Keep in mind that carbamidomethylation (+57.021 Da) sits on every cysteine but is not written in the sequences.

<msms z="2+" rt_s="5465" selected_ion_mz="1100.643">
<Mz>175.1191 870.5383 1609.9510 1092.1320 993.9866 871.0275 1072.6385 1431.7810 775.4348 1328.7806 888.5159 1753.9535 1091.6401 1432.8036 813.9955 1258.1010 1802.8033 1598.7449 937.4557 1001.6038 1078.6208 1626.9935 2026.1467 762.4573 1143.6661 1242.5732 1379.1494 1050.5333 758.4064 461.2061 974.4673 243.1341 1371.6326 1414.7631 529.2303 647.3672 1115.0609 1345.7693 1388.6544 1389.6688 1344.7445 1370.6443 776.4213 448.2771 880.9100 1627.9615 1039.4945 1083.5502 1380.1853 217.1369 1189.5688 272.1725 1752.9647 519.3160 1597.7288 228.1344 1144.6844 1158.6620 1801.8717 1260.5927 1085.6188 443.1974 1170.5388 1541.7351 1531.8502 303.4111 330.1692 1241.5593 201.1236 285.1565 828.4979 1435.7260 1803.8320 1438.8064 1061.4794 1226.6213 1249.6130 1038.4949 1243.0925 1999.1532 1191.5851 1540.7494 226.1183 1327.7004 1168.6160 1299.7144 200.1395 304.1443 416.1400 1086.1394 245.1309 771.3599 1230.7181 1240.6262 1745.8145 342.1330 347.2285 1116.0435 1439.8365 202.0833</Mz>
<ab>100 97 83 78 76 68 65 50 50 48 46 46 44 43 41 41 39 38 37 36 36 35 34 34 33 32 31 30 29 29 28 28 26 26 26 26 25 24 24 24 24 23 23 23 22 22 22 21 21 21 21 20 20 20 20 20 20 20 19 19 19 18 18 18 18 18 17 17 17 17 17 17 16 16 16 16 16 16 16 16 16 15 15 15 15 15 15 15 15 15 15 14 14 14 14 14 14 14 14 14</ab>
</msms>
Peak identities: 175.1191 -> y1+ +R, 762.4573 -> y6+, 1345.7693 -> y12+, 1626.9935 -> y15+ +PAL, 813.9955 -> y15++, 870.5383 -> y16++ +L, 245.1309 -> b2+ +ML, 461.2061 -> b4+ +SE, 1438.8064 -> b14+, 2026.1467 -> b19+, 1158.6620 -> y10-NH3+, 1328.7806 -> y12-NH3+, 1609.9510 -> y15-NH3+, 443.1974 -> b4-H2O+, 217.1369 -> a2+, 1091.6401 -> parent-H2O++, 1092.1320 -> parent-NH3++, 330.1692 -> internal LSE
Peptide: MLSELPALGISGIRPTYILR (high, 90%)
Modified residues: none; Theoretical neutral mass: 2199.2449 Da; Share of listed intensity explained: 27%; Bond coverage: 6 of 19; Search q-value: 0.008; Protein: Ribosomal biogenesis protein LAS1L (LAS1L, Q9Y4W2); Protein positions: 402-421; Observed mass: 2199.271 Da

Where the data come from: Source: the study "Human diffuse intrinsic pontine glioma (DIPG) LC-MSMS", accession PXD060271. The biological material was derived from Homo sapiens. Conditions of this sample: material: cells; extract: anti-Flag immunoprecipitation. Proteins were cut into peptides with trypsin. The spectra come from Q Exactive HF, and fragmentation was by HCD.